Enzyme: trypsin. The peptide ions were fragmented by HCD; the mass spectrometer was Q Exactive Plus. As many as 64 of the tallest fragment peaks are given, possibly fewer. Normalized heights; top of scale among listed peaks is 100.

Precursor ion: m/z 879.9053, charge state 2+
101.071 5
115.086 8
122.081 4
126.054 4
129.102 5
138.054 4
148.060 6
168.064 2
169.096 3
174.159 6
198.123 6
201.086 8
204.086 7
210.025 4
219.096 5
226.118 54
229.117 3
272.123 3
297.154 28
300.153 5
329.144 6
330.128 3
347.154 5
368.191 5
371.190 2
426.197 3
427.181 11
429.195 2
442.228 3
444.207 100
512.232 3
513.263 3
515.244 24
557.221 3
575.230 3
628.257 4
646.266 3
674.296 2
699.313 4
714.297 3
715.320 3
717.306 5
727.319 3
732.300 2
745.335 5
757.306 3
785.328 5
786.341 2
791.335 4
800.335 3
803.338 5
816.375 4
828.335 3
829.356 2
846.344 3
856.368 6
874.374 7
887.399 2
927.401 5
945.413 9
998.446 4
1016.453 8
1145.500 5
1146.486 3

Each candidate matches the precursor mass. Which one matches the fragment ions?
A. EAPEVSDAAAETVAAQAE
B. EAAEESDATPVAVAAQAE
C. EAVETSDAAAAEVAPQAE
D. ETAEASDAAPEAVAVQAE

Which one? C, EAVETSDAAAAEVAPQAE. The b and y ion matches total 5 for A, 5 for B, 14 for C and 4 for D.

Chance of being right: 99%
Labelled peaks: 148.060 is y1 | 219.096 is y2 | 347.154 is y3 | 444.207 is y4 | 515.244 is y5 | 201.086 is b2 | 300.153 is b3 | 429.195 is b4 | 732.300 is b7 | 803.338 is b8 | 874.374 is b9 | 945.413 is b10 | 1016.453 is b11 | 1145.500 is b12 | 329.144 is y3-H2O | 330.128 is y3-NH3 | 426.197 is y4-H2O | 427.181 is y4-NH3 | 512.232 is b5-H2O | 714.297 is b7-H2O | 785.328 is b8-H2O | 856.368 is b9-H2O | 927.401 is b10-H2O | 998.446 is b11-H2O | 169.096 is internal-AP | 198.123 is internal-PQ-CO | 226.118 is internal-PQ | 229.117 is internal-VE | 272.123 is internal-AAE | 297.154 is internal-APQ | 368.191 is internal-APQA | 371.190 is internal-AAEV | 101.071 is Q immonium